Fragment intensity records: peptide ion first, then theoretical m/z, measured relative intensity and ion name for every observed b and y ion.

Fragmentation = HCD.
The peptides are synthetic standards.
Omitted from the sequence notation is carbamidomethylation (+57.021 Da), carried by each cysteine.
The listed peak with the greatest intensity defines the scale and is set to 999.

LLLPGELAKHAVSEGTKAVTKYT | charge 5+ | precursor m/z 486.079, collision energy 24
120.0655 58 y1
227.1754 790 b2
283.1288 70 y2
340.2595 81 b3
395.5434 12 y11^3+
411.2238 12 y3
414.9238 35 b12^3+
484.7742 81 y9^2+
494.3337 12 b5
497.9316 128 y14^3+
512.2715 58 y4
540.6299 35 y15^3+
549.2955 35 y10^2+
564.3090 105 y16^3+
572.3478 35 b11^2+
582.3367 23 b17^3+
592.8115 221 y11^2+
602.0036 70 y17^3+
611.3399 35 y5
623.3763 23 b6
642.3457 46 y12^2+
645.0178 23 y18^3+
664.0250 267 y19^3+
677.8643 46 y13^2+
682.3770 46 y6
696.3759 999 y20^3+
734.0706 12 y21^3+
746.3937 35 y14^2+

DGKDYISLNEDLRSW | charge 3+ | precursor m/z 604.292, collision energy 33
173.0557 20 b2
205.0972 150 y1
292.1292 170 y2
301.1506 100 b3
390.1821 100 b7^2+
416.1776 270 b4
448.2303 320 y3
460.2170 20 y7^2+
561.3143 999 y4
568.2669 30 b10^2+
579.2409 490 b5
676.3413 629 y5
692.3250 330 b6
760.3730 30 b13^2+
779.3570 330 b7
805.3839 410 y6
892.4411 70 b8
919.4268 629 y7
1006.4840 20 b9
1032.5109 50 y8
1119.5430 60 y9

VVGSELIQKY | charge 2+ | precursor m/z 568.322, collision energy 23
182.0812 50 y1
199.1441 360 b2
256.1656 40 b3
310.1761 110 y2
343.1976 20 b4
438.2347 70 y3
469.2531 10 y8^2+
472.2402 20 b5
477.7846 70 b9^2+
518.7873 50 y9^2+
551.3188 50 y4
585.3243 40 b6
664.4028 50 y5
698.4083 60 b7
793.4454 50 y6
826.4669 100 b8
880.4775 40 y7
937.4989 999 y8
954.5618 50 b9
1036.5674 70 y9